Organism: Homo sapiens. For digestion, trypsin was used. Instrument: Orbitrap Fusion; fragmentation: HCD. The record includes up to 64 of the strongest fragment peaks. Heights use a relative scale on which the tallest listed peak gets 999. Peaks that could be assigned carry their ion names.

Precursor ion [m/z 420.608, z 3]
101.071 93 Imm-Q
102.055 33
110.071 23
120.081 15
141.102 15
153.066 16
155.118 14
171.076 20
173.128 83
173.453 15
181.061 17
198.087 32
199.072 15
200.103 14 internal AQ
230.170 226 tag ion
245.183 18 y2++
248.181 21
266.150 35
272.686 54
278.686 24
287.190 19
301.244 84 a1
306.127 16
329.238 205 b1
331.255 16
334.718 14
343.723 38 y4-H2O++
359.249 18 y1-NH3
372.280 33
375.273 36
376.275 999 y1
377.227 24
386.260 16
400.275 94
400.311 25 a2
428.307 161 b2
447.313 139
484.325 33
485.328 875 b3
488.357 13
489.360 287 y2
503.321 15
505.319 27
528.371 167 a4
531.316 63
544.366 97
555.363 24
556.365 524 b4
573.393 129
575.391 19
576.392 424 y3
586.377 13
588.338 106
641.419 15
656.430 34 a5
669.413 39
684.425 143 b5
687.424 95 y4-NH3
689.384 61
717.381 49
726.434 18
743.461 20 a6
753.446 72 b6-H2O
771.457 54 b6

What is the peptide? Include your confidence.
- [+229.1629]-VVGAQSLK[+229.1629] | 0.99